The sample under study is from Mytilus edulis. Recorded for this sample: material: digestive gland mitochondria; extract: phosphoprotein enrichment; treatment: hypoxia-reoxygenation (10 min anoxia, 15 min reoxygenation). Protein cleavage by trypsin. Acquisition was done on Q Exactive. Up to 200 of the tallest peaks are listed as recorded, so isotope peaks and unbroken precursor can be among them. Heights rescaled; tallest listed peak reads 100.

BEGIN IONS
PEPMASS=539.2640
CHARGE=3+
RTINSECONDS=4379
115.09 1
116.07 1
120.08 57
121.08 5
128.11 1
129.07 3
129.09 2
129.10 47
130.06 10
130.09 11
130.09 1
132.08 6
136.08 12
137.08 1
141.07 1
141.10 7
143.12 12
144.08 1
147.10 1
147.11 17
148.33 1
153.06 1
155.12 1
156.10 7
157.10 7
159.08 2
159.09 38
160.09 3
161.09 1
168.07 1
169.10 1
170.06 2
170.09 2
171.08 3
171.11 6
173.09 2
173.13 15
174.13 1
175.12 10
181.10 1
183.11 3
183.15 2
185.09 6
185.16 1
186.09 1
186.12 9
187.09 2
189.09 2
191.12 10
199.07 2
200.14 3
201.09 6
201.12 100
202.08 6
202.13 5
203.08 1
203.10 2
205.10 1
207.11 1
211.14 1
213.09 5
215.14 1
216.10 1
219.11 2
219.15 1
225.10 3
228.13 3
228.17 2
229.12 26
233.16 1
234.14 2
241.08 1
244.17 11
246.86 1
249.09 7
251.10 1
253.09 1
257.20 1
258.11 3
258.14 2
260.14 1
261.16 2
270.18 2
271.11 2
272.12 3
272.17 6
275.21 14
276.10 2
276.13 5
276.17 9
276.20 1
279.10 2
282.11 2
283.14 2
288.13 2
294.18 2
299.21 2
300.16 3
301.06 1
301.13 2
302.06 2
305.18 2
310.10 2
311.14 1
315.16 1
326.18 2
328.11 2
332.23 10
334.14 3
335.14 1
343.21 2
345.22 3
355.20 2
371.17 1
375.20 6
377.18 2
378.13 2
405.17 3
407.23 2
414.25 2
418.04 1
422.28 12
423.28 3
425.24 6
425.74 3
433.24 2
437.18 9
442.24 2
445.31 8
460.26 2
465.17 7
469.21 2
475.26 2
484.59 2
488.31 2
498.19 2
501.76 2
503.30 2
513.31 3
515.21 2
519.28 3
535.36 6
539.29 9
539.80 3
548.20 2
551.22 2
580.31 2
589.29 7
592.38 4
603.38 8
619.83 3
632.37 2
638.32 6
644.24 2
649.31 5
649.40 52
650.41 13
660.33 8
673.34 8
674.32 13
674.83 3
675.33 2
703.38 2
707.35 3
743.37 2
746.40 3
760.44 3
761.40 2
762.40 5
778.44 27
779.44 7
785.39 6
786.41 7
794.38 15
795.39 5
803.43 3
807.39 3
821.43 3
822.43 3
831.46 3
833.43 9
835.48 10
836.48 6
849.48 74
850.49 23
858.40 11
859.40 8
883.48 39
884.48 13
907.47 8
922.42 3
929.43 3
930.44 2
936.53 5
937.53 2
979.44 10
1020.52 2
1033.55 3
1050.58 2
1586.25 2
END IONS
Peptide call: M(ox)TESTNTWNIFKK (prob. 99%)
Modified residues: oxidation on M1 | Formula: C71H110N18O23S | Cleavages seen: 11 of 12 | Precursor neutral mass: 1614.770 Da | Residues the ladder does not order: M1-T2
Ions assigned:
| m/z | ion |
|---|---|
| 120.08 | immonium F |
| 121.08 | immonium F isotope |
| 129.10 | y1-H2O |
| 130.09 | y1-NH3 |
| 147.11 | y1 |
| 159.09 | immonium W |
| 160.09 | immonium W isotope |
| 185.09 | b2-CH4SO |
| 249.09 | b2 |
| 257.20 | y2-H2O |
| 275.21 | y2 |
| 375.20 | internal-NIF |
| 378.13 | b3 |
| 422.28 | y3 |
| 423.28 | y3 isotope |
| 460.26 | y7-NH3 2+ |
| 465.17 | b4 |
| 503.30 | internal-NIFK |
| 535.36 | y4 |
| 548.20 | b5-H2O |
| 619.83 | y10 2+ |
| 632.37 | y5-NH3 |
| 649.40 | y5 |
| 650.41 | y5 isotope |
| 835.48 | y6 |
| 836.48 | y6 isotope |
| 936.53 | y7 |
| 937.53 | y7 isotope |
| 1033.55 | y8-NH3 |
| 1050.58 | y8 |
Probably mixed in: DIAEGFLGKK/2 at m/z 539.30, with b2 229.12, b3 300.16, y3 332.23, y4 445.31, y5 592.38, y7 778.44, y8 849.48